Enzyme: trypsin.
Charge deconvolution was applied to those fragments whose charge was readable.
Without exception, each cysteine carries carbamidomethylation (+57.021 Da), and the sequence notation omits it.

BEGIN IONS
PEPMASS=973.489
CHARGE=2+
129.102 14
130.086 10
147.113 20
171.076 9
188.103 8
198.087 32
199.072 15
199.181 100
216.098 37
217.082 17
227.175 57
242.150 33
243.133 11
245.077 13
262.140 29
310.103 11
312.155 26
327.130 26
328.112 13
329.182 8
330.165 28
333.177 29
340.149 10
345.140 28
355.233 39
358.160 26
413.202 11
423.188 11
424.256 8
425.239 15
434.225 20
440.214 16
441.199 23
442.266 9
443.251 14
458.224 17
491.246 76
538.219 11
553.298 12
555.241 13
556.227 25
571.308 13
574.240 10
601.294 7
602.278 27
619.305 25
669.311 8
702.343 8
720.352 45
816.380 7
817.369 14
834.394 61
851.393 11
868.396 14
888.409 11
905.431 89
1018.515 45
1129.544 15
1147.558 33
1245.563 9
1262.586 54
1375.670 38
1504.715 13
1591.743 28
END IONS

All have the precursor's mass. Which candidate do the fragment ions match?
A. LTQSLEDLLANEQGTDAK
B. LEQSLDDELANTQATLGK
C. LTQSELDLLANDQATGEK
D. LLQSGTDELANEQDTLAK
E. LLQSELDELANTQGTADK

LLQSELDELANTQGTADK, candidate E. Count of matched b and y ions: 6 for A, 5 for B, 3 for C, 6 for D and 19 for E.

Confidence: 99%
Annotation:
199.181	a2
905.431	y9
491.246	y5
834.394	y8
227.175	b2
1262.586	y12
720.352	y7
1018.515	y10
355.233	b3
1375.670	y13
216.098	int(QS)
242.150	int(LQ)
1147.558	y11
198.087	int(QS-H2O)
262.140	y2
333.177	y3
330.165	int(SEL)
1591.743	y15
345.140	int(QSE)
602.278	y6-NH3
358.160	int(ELD)
312.155	int(SEL-H2O)
327.130	int(QSE-H2O)
619.305	y6
147.113	y1
434.225	y4
458.224	int(LQSE)
217.082	int(SE)
425.239	b4-NH3
1129.544	y11-H2O
199.072	int(SE-H2O)
129.102	y1-H2O
817.369	y8-NH3
571.308	b5
245.077	int(DE)
1504.715	y14
553.298	b5-H2O
243.133	int(EL)
888.409	y9-NH3
851.393	y16-H2O 2+
130.086	y1-NH3
340.149	int(ELD-H2O)
1245.563	y12-NH3
442.266	b4
329.182	int(LQS)
424.256	b4-H2O
188.103	int(QS-CO)
702.343	y7-H2O
601.294	y6-H2O
816.380	y8-H2O